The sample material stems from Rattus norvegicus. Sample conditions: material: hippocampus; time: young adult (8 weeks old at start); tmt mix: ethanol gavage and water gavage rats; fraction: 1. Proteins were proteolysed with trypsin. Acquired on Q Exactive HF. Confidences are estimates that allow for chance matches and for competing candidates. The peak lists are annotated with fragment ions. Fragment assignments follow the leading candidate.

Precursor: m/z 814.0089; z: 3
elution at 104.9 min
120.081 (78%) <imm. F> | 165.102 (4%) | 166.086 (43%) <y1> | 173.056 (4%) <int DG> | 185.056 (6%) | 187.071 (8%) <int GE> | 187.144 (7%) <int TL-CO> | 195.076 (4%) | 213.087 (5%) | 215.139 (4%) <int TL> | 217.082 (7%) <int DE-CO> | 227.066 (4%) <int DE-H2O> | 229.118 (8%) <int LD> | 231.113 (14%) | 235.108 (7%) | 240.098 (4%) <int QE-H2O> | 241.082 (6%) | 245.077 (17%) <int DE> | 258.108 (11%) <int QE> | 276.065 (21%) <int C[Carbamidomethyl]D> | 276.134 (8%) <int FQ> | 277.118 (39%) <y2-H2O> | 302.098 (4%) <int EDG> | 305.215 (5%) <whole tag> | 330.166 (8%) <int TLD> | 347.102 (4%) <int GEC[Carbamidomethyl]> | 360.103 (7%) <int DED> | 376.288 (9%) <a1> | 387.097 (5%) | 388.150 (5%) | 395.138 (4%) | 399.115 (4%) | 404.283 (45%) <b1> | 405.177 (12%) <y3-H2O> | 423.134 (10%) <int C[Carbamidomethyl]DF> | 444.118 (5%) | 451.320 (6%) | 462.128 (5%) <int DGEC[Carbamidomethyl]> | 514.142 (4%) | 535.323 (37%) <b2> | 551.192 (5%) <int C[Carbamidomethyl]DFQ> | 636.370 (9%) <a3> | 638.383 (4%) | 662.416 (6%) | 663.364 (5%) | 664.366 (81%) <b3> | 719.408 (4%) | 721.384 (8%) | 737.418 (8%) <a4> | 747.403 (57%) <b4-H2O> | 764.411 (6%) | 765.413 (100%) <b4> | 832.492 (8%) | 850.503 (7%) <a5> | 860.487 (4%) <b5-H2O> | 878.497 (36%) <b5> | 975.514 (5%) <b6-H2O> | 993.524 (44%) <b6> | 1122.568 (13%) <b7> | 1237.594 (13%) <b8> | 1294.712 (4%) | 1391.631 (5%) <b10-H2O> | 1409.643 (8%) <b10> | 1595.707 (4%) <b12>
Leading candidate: [TMTpro]-VMETLDEDGDGEC[Carbamidomethyl]DFQEF
How sure: 99%
Mods: a TMTpro tag on the N-terminus and carbamidomethylation on C13 | Bond coverage: 11 of 17 | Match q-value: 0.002 | Organism: Rattus norvegicus | Residues the ladder does not order: G9-D10, G11-E12, C13-E17